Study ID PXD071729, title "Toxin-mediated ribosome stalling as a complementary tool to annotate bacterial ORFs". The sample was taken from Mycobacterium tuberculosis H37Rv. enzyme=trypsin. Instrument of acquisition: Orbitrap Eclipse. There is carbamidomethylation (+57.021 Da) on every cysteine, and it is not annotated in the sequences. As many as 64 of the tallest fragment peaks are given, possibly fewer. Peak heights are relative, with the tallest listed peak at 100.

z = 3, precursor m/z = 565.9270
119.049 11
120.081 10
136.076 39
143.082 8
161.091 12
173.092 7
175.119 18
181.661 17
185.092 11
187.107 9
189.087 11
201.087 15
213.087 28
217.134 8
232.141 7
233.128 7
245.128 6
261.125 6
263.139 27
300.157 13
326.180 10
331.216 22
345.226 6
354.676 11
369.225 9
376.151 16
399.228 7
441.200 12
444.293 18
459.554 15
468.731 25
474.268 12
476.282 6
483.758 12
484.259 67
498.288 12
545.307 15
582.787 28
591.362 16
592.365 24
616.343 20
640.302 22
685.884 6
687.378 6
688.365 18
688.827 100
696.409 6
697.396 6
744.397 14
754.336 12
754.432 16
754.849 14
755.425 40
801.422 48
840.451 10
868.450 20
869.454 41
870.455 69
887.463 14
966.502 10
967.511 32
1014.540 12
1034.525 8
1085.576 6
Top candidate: TSMPDIDIDFDDRR
Assignment confidence: 99%
Modifications: none
Molecular formula: C70H110N20O27S
Calculated mass: 1694.7570 Da
Bond coverage: 8 of 13
Source protein: DNA polymerase III subunit alpha (dnaE1, P9WNT7)
Protein positions: 417-430
Organism: Mycobacterium tuberculosis
Observed mass: 1694.759 Da
Residues whose order the peaks leave open: T1-S2, I6-D7, I8-D9, F10-D12
Explained peaks: 120.081: imm(F); 161.091: a2; 175.119: y1; 189.087: b2; 331.216: y2; 354.676: y5²⁺; 441.200: int(PDID); 459.554: y11³⁺; 468.731: y7²⁺; 582.787: y9²⁺; 640.302: y10²⁺; 688.827: y11²⁺; 754.336: y12²⁺
Likely interfering peptide: AEVVVIAGGVGGAAAEAVR, charge 3, m/z 565.98; its peaks: 201.087: b2; 300.157: b3; 345.226: y3; 399.228: b4; 474.268: y4; 545.307: y5; 616.343: y6; 687.378: y7; 744.397: y8; 801.422: y9; 1014.540: y12; 1085.576: y13